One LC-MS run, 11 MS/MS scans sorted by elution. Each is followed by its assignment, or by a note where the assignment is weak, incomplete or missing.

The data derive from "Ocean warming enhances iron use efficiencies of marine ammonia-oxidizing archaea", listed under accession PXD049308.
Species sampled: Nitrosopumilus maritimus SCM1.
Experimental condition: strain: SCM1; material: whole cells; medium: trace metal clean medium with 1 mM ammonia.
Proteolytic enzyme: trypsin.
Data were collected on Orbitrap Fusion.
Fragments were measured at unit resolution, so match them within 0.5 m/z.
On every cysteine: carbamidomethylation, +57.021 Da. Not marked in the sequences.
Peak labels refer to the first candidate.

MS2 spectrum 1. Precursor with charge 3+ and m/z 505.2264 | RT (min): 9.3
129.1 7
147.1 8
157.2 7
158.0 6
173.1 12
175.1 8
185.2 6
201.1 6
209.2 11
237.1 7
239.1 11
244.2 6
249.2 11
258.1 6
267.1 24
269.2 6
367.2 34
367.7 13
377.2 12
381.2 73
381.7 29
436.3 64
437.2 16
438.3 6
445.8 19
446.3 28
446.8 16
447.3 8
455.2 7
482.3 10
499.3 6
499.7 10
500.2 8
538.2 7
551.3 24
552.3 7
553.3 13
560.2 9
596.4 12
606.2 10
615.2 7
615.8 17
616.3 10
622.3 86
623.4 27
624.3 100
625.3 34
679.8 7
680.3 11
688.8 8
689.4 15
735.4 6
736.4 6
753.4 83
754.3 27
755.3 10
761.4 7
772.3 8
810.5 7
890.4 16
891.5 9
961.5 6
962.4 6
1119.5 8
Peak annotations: 157.2: y1-H2O, 175.1: y1, 239.1: a2, 249.2: b2-H2O, 267.1: b2, 367.2: a3, 377.2: y7++ or b3-H2O, 381.2: b7++, 436.3: y4, 437.2: y4 isotope, 445.8: y8++, 482.3: b4 or b9++, 499.3: precursor-H2O+++, 551.3: y5, 552.3: y5 isotope, 553.3: b5, 560.2: y11++, 606.2: b6-H2O, 622.3: y6, 623.4: y6 isotope, 624.3: b6 or y12++, 679.8: y13-H2O++, 688.8: y13++, 735.4: y7-H2O, 753.4: y7, 754.3: y7 isotope, 761.4: b7, 890.4: y8, 891.5: y8 isotope, 961.5: y9, 1119.5: y11
Sequence: HEQSAAHMADGFGR 99%
From protein: Acetolactate synthase (Nmar_1072, A9A4J0) | Taxon: Nitrosopumilus maritimus

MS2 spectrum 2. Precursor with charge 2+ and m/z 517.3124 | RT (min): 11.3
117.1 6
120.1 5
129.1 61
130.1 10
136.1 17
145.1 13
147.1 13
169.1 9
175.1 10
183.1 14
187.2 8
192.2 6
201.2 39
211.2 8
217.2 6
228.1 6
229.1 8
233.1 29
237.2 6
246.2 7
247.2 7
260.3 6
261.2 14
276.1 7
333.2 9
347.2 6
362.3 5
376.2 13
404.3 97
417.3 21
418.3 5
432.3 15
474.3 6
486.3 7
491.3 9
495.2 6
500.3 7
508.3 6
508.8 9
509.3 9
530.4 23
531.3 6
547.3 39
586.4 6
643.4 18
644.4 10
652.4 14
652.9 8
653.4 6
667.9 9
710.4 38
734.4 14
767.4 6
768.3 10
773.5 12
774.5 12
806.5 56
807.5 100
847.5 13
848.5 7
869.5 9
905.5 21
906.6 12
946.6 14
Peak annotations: 136.1: Y immonium, 175.1: y1, 211.2: b2-NH3, 228.1: b2, 417.3: y4, 418.3: y4 isotope, 486.3: b4-H2O, 508.3: precursor-H2O++, 530.4: y5, 531.3: y5 isotope, 643.4: y6, 806.5: y7, 905.5: y8, 906.6: y8 isotope
Sequence: KVYLIGQGR 99%
From protein: Adenosylhomocysteinase (Nmar_0964, A9A2E9) | Taxon: Nitrosopumilus maritimus

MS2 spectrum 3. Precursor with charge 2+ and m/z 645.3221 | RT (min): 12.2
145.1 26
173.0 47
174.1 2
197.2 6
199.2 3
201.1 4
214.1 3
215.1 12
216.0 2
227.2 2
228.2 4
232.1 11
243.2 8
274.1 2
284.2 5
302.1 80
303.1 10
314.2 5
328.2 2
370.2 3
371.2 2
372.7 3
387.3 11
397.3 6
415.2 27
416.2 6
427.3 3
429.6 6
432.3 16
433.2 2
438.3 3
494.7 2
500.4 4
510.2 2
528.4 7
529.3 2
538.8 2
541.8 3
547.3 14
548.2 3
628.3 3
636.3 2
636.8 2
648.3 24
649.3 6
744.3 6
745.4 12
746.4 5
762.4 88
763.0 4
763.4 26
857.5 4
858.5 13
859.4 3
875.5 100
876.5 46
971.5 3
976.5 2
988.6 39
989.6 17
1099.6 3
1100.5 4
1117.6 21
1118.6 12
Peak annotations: 145.1: a2, 173.0: b2, 214.1: y2-H2O, 215.1: y2-NH3, 232.1: y2, 274.1: a3, 284.2: b3-H2O, 302.1: b3, 387.3: a4, 397.3: b4-H2O, 415.2: b4, 416.2: b4 isotope, 432.3: y4, 433.2: y4 isotope, 438.3: y8++, 500.4: a5, 510.2: b5-H2O, 528.4: b5, 547.3: y5, 548.2: y5 isotope, 636.3: precursor-H2O++, 648.3: y6, 649.3: y6 isotope, 744.3: y7-H2O, 745.4: y7-NH3, 746.4: y7-NH3 isotope, 762.4: y7, 857.5: y8-H2O, 858.5: b8, 859.4: b8 isotope, 875.5: y8, 876.5: y8 isotope, 971.5: y9-NH3, 988.6: y9, 989.6: y9 isotope, 1099.6: y10-H2O, 1100.5: y10-NH3, 1117.6: y10, 1118.6: y10 isotope
Sequence: TAEILNTDAEGR 99%
From protein: Probable cytosol aminopeptidase (pepA, A9A408) | Taxon: Nitrosopumilus maritimus

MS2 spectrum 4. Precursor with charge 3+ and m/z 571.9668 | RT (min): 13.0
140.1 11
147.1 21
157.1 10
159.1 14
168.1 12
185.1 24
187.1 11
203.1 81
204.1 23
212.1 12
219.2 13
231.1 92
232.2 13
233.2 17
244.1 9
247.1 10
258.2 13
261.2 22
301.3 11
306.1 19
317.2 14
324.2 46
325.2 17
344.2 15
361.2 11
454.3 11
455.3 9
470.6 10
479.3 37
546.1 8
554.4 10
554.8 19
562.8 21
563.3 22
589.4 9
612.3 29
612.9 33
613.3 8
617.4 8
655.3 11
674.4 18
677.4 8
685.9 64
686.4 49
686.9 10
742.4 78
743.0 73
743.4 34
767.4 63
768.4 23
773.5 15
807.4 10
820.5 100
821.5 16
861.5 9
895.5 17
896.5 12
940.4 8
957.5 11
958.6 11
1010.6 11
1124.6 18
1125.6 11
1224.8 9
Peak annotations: 147.1: y1, 159.1: y3++, 203.1: a2, 231.1: b2, 317.2: y3, 344.2: b3, 454.3: y4, 563.3: y10++, 612.3: y11++, 685.9: y12++, 742.4: y13++, 767.4: y7, 768.4: y7 isotope, 895.5: y8, 896.5: y8 isotope, 1010.6: y9, 1124.6: y10, 1125.6: y10 isotope
Sequence: TEIFVNDKPSEHGLK 98%
From protein: Uncharacterized protein (Nmar_1505, A9A4U7) | Taxon: Nitrosopumilus maritimus

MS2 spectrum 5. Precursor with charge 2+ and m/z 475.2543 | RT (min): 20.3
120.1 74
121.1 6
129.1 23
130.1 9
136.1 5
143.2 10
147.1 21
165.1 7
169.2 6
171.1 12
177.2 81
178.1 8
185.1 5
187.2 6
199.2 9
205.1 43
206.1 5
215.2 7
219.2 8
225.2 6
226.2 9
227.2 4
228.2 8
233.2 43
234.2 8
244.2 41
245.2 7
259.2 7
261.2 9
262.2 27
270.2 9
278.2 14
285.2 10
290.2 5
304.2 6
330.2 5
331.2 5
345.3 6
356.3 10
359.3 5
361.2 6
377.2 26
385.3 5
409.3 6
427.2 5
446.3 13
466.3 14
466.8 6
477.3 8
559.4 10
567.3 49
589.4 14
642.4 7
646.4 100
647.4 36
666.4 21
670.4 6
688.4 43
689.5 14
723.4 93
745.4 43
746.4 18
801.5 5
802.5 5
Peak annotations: 120.1: F immonium, 129.1: y1-H2O, 147.1: y1, 177.2: a2, 187.2: b2-H2O, 205.1: b2, 244.2: y2-H2O, 262.2: y2, 304.2: b3, 361.2: b4, 377.2: y3, 446.3: a5, 466.3: precursor-H2O++, 589.4: y5, 646.4: y6, 647.4: y6 isotope, 670.4: b7-H2O, 688.4: b7, 689.5: b7 isotope, 745.4: y7, 746.4: y7 isotope
Sequence: GFVGIVDDK 99%
From protein: Cob(I)alamin adenosyltransferase (Nmar_0078, A9A117) | Taxon: Nitrosopumilus maritimus

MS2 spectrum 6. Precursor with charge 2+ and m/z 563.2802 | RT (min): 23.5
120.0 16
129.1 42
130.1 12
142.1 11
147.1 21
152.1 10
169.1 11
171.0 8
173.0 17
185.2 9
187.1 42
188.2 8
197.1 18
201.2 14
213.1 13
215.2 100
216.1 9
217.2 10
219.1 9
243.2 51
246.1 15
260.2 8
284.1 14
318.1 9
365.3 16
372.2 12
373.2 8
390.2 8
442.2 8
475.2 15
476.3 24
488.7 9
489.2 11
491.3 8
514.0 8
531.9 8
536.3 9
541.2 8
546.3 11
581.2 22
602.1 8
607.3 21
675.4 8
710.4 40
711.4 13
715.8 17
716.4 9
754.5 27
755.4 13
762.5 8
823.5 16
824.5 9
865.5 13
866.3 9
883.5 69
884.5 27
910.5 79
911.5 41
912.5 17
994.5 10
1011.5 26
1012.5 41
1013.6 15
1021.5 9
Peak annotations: 120.0: F immonium, 129.1: y1-H2O, 147.1: y1, 215.2: a2, 243.2: b2, 246.1: y2, 372.2: b3, 442.2: y7++, 476.3: y4, 491.3: a4, 607.3: y5, 754.5: y6, 755.4: y6 isotope, 883.5: y7, 884.5: y7 isotope, 994.5: y8-H2O, 1012.5: y8, 1013.6: y8 isotope
Sequence: LEEFMTEVK 99%
From protein: Isoleucine--tRNA ligase (Nmar_1120, A9A4N8) | Taxon: Nitrosopumilus maritimus

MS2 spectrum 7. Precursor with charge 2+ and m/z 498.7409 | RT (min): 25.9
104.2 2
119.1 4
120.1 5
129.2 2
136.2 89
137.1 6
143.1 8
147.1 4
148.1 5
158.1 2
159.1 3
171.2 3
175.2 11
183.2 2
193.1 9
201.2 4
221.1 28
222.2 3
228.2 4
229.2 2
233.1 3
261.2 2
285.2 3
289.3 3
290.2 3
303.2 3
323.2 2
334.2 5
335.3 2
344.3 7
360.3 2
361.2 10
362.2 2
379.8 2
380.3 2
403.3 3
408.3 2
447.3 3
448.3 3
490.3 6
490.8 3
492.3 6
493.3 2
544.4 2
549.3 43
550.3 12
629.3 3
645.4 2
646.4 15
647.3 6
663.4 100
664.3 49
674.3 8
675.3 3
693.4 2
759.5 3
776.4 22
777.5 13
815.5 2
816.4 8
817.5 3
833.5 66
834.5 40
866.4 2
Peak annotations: 104.2: M immonium, 158.1: y1-NH3, 159.1: W immonium, 175.2: y1, 193.1: a2, 221.1: b2, 334.2: b3, 344.3: y2-NH3, 361.2: y2, 362.2: y2 isotope, 448.3: b4, 492.3: y3, 493.3: y3 isotope, 549.3: y4, 550.3: y4 isotope, 646.4: y5-NH3, 647.3: y5-NH3 isotope, 663.4: y5, 664.3: y5 isotope, 759.5: y6-NH3, 776.4: y6, 777.5: y6 isotope, 816.4: y7-NH3, 817.5: y7-NH3 isotope, 833.5: y7, 834.5: y7 isotope
Sequence: YGINGMWR 99%
From protein: Ketol-acid reductoisomerase (NADP(+)) (ilvC, A9A2E4) | Taxon: Nitrosopumilus maritimus

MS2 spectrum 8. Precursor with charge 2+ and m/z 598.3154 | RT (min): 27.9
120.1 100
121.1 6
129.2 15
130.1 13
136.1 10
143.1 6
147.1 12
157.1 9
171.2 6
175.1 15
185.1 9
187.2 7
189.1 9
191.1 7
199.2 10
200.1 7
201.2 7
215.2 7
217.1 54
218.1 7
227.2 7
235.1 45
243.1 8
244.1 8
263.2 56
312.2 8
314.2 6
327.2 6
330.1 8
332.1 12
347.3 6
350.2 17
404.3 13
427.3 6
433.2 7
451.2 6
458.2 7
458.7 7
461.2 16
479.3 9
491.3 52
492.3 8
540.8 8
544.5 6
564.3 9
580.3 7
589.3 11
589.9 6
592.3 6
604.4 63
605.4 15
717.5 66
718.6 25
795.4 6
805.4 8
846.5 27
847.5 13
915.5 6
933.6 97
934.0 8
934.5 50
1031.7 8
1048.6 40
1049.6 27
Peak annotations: 129.2: y1-H2O, 147.1: y1, 235.1: a2, 263.2: b2, 332.1: b3-H2O, 347.3: y3, 350.2: b3, 404.3: y4, 451.2: a4, 461.2: b4-H2O, 479.3: b4, 491.3: y5, 492.3: y5 isotope, 564.3: a5, 589.3: precursor-H2O++, 592.3: b5, 604.4: y6, 605.4: y6 isotope, 717.5: y7, 718.6: y7 isotope, 846.5: y8, 847.5: y8 isotope, 915.5: y9-H2O, 933.6: y9, 1031.7: y10-NH3 or b10-H2O, 1048.6: y10, 1049.6: b10
Sequence: FDSELLSGSIK 99%
From protein: Pyridoxal-5'-phosphate-dependent protein beta subunit (Nmar_1517, A9A4V9) | Taxon: Nitrosopumilus maritimus

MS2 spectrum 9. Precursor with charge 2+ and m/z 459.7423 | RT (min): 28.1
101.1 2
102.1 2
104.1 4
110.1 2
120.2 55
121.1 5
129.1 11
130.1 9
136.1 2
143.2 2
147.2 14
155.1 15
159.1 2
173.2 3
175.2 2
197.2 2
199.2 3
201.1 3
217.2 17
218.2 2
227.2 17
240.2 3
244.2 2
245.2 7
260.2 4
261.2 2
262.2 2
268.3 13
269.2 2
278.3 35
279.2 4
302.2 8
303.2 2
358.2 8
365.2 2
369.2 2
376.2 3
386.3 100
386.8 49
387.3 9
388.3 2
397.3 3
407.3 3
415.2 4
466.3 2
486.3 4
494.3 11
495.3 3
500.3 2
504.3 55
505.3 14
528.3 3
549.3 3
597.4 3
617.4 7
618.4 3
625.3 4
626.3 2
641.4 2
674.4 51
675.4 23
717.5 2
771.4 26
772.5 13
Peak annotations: 104.1: M immonium, 129.1: y1-H2O, 147.2: y1, 217.2: a2, 227.2: b2-H2O, 245.2: b2, 260.2: y2-H2O, 278.3: y2, 302.2: b3, 386.3: y7++, 397.3: b4-H2O, 407.3: y3, 415.2: b4, 486.3: y4-H2O, 494.3: b5-H2O, 495.3: b5-H2O isotope, 504.3: y4, 505.3: y4 isotope, 617.4: y5, 618.4: y5 isotope, 641.4: b6, 674.4: y6, 675.4: y6 isotope, 771.4: y7, 772.5: b7
Sequence: FPGLPEMK 99%
From protein: Endonuclease GajA/Old nuclease/RecF-like AAA domain-containing protein (Nmar_1398, A9A3N2) | Taxon: Nitrosopumilus maritimus

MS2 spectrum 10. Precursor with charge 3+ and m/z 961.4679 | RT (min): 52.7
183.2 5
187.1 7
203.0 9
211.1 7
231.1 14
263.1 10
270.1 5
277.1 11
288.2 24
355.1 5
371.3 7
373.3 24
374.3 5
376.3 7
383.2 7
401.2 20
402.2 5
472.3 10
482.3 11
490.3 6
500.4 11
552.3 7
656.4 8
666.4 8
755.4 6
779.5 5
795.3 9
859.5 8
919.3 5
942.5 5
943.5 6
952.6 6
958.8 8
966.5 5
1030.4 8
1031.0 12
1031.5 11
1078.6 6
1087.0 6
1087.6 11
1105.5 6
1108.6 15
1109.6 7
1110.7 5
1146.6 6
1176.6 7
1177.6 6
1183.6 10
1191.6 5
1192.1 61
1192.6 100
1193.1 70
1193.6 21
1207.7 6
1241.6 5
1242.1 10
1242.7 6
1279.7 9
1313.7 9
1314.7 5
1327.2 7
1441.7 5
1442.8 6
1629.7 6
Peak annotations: 203.0: a2, 231.1: b2, 270.1: b3-H2O, 277.1: y4++, 288.2: b3, 371.3: y3-H2O, 373.3: a4, 383.2: b4-H2O, 401.2: b4, 402.2: b4 isotope, 482.3: b5-H2O, 500.4: b5, 552.3: y4, 666.4: y5, 779.5: y6, 795.3: y19+++, 942.5: y7, 1030.4: y16++, 1087.0: y17++, 1105.5: y8, 1176.6: y9, 1177.6: y9 isotope, 1192.1: y19++, 1241.6: y20++, 1313.7: y10, 1314.7: y10 isotope, 1442.8: y11
Sequence: TEGLVPLLGCDVWEHAYYLNYQNK 99%
From protein: Superoxide dismutase (Nmar_0394, A9A591) | Taxon: Nitrosopumilus maritimus

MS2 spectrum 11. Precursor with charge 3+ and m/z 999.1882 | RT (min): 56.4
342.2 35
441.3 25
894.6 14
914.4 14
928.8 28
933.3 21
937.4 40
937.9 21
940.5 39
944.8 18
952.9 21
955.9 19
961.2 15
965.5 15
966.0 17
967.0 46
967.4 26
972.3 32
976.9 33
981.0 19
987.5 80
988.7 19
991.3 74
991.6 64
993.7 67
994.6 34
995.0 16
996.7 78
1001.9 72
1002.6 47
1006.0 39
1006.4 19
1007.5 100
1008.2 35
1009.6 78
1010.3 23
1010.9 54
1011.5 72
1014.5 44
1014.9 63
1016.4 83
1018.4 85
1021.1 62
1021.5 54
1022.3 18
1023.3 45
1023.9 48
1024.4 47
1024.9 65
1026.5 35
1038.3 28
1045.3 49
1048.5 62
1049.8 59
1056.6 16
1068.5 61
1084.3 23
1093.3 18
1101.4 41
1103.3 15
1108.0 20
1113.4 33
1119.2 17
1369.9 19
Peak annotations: no ion series assigned
Sequence: unidentified